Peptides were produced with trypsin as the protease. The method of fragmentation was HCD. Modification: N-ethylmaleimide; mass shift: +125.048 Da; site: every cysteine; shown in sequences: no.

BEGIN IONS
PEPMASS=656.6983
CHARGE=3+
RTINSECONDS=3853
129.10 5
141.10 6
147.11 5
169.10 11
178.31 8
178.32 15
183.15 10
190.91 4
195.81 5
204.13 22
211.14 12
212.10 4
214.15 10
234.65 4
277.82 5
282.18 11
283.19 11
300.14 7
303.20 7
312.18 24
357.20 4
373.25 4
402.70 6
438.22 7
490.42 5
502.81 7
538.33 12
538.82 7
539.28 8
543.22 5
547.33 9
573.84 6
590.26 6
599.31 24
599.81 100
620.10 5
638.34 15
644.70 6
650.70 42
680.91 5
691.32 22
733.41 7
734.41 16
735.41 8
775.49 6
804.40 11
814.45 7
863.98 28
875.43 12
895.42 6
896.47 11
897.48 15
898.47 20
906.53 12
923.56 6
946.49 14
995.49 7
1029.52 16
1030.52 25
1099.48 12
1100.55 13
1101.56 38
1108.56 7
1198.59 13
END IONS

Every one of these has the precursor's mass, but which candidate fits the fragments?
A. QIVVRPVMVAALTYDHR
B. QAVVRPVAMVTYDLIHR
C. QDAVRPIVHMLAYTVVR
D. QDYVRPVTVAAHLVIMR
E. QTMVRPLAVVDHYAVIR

QIVVRPVMVAALTYDHR, choice A.

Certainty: high, 99%
Fragment ions:
- prec-H2O³⁺, 650.70
- y15²⁺, 863.98
- y2, 312.18
- y5, 691.32
- b16²⁺, 897.48
- y11²⁺, 638.34
- y8, 946.49
- b10-H2O²⁺, 538.33
- b8-NH3, 906.53
- y7, 875.43
- y6, 804.40
- a2, 214.15
- b10²⁺, 547.33
- b10-NH3²⁺, 538.82
- y14²⁺, 814.45
- y7²⁺, 438.22
- b9-H2O²⁺, 502.81
- y4, 590.26
- y6²⁺, 402.70
- b11-H2O²⁺, 573.84
- b8, 923.56
- b7-NH3, 775.49
- b13-H2O²⁺, 680.91